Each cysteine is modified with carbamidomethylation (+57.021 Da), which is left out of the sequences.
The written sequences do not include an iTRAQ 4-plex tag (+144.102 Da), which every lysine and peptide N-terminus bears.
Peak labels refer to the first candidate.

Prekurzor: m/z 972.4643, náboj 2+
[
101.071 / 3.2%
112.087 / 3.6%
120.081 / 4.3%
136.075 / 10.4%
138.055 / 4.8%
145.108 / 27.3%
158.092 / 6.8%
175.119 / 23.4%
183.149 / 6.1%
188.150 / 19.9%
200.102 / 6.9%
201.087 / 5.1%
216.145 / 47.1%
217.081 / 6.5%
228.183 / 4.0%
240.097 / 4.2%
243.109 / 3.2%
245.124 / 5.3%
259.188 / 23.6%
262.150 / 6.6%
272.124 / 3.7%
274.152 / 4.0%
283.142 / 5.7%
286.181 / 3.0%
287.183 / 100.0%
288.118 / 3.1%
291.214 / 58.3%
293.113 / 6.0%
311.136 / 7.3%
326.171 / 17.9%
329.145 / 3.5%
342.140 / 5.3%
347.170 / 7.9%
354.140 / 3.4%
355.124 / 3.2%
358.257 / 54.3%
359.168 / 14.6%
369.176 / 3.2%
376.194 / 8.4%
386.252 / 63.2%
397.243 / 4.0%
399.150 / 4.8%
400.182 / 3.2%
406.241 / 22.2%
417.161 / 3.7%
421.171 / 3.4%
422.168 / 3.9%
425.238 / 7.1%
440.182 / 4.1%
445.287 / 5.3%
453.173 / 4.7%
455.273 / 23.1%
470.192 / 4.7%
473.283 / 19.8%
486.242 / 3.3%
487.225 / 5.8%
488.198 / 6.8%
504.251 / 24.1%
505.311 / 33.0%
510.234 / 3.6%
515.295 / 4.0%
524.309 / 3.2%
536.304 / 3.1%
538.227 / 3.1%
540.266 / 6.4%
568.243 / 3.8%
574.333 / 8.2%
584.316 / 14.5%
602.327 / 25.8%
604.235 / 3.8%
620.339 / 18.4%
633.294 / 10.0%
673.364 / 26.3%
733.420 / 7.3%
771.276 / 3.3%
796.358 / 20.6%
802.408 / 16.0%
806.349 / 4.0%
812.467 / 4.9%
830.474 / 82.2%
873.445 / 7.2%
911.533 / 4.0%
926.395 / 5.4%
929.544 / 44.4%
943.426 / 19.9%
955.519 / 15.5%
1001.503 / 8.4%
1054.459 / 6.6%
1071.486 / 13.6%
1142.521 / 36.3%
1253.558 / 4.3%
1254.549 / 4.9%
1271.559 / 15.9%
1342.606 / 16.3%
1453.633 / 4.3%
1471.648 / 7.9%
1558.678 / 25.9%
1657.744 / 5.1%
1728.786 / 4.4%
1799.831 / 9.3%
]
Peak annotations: b2 (287.183), b3 (386.252), a3 (358.257), b1 (216.145), y9 (1142.521), tag ion (145.108), b6 (673.364), y13 (1558.678), b5 (602.327), y4 (504.251), a2 (259.188), y1 (175.119), b4-H2O (455.273), y6 (796.358), a1 (188.150), y7 (943.426), b4 (473.283), y11 (1342.606), b7 (802.408), y10 (1271.559), y3-NH3 (359.168), b5-H2O (584.316), y8 (1071.486), imm. Y (136.075), y5 (633.294), b9 (1001.503), y3 (376.194), a5 (574.333), int AQF (347.170), y12 (1471.648), int EAQ-H2O (311.136), b8 (873.445), int AQ (200.102), y1-NH3 (158.092), y2 (262.150), y8-NH3 (1054.459), int SE (217.081), int YE (293.113), y4-NH3 (487.225), y7-NH3 (926.395), y2-NH3 (245.124), a4 (445.287), int EA (201.087), y14 (1657.744), y10-NH3 (1254.549), y15 (1728.786), imm. F (120.081), y10-H2O (1253.558), y12-H2O (1453.633), int FYE (440.182), int FYE-H2O (422.168), int QFYE (568.243), int AEA (272.124), int SEAE (417.161), int AQFY (510.234), imm. R-NH3 (112.087), int EAQ (329.145), int YEQ (421.171), y4-H2O (486.242), imm. Q (101.071), int QN (243.109), int AEAQ (400.182), int SEA (288.118)
Candidate: AAVSEAEAQFYEQNSR
Probability correct: 99%
Chemical formula: C80[13C]3H126N23[15N]O30
Monoisotopic mass: 1942.9143 Da
Share of listed intensity explained: 68%
Backbone bonds with an ion: 15 of 15
From protein: Alpha-N-acetylglucosaminidase (Naglu, O88325)
Residues: 626-641
Organism: Mus musculus
Observed mass: 1942.914 Da
Order not fixed by the main ion series: none

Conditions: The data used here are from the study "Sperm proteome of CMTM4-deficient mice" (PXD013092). The sample under study is from Mus musculus. Conditions of this sample: material: sperm; itraq mix: Cmtm4 knockout and wild type. The protease here was trypsin. The data come from Q Exactive.